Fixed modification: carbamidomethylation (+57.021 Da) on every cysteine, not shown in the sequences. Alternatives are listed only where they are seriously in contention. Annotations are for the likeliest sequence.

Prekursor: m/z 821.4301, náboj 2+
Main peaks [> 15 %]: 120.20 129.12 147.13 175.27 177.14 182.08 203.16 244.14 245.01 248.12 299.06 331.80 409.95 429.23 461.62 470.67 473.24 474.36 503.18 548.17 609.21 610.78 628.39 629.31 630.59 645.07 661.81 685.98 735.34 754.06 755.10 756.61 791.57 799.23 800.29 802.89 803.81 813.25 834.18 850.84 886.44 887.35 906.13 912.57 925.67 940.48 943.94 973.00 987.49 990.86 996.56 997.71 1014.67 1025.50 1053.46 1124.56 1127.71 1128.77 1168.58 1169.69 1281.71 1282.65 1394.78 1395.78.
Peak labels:
y_1: 175.27
y_5: 473.24
y_9: 799.23
y_10: 886.44
y_11: 1014.67
y_12: 1127.71
y_14(2+): 685.98
b_5: 628.39
b_6: 756.61
b_10-NH3: 1053.46
a_2: 244.14
b_9-NH3 or y_11-H2O: 996.56
y_5 isotope: 474.36
y_12 isotope: 1128.77
Suggested sequence: [Carbamyl]-EVDKLQSGLGVPGGSR, favoured, 65%
Neutral mass: 1640.846 Da

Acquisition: The sample derives from Methylorubrum extorquens PA1. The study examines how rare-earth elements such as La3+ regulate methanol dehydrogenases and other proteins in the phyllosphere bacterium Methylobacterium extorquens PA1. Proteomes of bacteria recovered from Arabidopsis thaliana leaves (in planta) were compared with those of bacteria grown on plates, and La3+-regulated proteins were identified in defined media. Experimental condition: strain: PA1; material: bacterial cells. Digestion enzyme: trypsin. Fragmentation was carried out by HCD, with Orbitrap Fusion as the instrument. Fragments were measured at unit resolution, so match them within 0.5 m/z.